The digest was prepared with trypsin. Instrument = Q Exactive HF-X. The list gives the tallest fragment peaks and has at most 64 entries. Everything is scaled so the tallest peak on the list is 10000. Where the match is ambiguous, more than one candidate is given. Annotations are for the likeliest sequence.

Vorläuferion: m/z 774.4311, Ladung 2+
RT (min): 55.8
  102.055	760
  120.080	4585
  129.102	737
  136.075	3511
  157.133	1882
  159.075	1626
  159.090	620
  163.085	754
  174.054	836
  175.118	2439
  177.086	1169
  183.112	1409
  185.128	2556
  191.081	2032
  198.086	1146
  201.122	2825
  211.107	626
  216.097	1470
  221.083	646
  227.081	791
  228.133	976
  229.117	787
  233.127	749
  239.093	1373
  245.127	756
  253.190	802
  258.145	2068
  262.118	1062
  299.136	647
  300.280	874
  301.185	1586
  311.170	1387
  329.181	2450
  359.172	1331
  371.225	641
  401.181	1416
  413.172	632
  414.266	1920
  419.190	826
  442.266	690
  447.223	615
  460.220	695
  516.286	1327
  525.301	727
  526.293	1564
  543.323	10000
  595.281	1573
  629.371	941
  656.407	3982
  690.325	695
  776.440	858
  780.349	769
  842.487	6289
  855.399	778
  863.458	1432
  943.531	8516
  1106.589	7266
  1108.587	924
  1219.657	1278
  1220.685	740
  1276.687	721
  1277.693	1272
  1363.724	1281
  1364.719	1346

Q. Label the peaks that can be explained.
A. 136.075: immonium Y | 157.133: a2+ | 159.075: int(AS) | 159.090: immonium W | 175.118: y1+ | 185.128: b2+ | 198.086: int(ASG-H2O) | 216.097: int(ASG) | 258.145: int(SGL) | 301.185: a4+ | 311.170: b4-H2O+ | 329.181: b4+ | 414.266: a5+ | 442.266: b5+ | 526.293: y5-NH3+ | 543.323: y5+ | 656.407: y6+ | 842.487: y7+ | 943.531: y8+ | 1106.589: y9+ | 1276.687: y11+ | 1363.724: y12+ | 1364.719: y12+ M+1

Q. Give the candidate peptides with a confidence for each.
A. LASGLYTWLPTGLR
Posterior probability: 99%
Runners-up: -